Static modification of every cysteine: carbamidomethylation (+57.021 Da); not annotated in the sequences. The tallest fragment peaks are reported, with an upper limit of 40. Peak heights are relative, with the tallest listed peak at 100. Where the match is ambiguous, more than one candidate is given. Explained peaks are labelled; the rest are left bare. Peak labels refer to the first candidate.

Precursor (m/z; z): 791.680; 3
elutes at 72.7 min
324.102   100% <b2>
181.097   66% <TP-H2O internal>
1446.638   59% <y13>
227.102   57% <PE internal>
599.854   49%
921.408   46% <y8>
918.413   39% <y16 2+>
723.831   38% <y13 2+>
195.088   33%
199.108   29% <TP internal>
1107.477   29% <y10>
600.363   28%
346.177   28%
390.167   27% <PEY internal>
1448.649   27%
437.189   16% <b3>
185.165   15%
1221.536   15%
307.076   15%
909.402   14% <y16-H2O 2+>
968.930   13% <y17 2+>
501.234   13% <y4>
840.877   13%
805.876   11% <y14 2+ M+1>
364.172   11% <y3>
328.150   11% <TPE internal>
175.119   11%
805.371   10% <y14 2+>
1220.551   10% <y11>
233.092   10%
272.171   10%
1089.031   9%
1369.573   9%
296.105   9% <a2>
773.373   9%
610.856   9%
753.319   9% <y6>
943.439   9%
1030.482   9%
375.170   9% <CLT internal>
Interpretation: YCLTPEYPELGEPAHN(+0.98)HHAH
Posterior probability: 0.99
Modifications: deamidation on N16
Chemical formula: C105H145N29O33S
Bonds covered: 11 of 19
From protein: Calponin-1 (CNN1, P51911)
Neutral mass: 2372.018 Da

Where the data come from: Derived from Homo sapiens. Sample details: material: saphenous vein tissue; clinical group: normal saphenous vein; extract: 4 M guanidine hydrochloride extract. Tandem mass spectra were obtained by HCD.